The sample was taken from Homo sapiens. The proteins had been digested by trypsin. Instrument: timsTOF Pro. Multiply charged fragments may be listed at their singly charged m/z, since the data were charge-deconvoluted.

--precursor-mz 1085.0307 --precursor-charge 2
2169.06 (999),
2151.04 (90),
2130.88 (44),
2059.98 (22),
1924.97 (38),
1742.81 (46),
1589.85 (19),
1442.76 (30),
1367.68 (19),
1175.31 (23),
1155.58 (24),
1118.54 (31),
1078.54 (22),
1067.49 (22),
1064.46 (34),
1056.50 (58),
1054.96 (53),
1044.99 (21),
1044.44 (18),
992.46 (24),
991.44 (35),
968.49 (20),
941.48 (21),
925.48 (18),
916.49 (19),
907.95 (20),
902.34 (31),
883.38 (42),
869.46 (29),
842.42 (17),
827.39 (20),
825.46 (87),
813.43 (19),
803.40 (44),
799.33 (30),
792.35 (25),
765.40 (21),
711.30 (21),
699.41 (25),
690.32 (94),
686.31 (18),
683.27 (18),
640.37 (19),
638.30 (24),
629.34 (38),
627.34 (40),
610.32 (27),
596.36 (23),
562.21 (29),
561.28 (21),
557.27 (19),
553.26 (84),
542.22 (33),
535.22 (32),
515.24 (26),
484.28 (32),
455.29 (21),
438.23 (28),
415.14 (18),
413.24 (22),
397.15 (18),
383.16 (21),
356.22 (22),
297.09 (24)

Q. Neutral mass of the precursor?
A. Taking the proton mass 1.00728 off the m/z and then multiplying by 2 gives 2168.047 Da.

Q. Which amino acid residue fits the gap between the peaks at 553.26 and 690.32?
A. It works out to 137.06, which fits histidine (H) (residue mass 137.06).

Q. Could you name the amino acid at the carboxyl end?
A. K = lysine.

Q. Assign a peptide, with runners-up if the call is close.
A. EDTSFFGVQEIIIHDQYK
Confidence: 99%
Other candidates: none found

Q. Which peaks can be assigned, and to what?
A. b4-H2O = 415.14; y3 = 438.23; y4 = 553.26; b5-H2O = 562.21; y5 = 690.32; y6 = 803.40; b8 = 883.38; y7 = 916.49; y12 = 1442.76; y16 = 1924.97

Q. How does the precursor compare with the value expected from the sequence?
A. That is an error of +2.0 ppm, since the calculated m/z is 1085.0286.

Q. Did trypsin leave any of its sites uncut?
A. No missed sites.

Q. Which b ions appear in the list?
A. b8.

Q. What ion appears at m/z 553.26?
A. m/z 553.26 corresponds to y4, i.e. the last 4 residues (DQYK), charge 1+.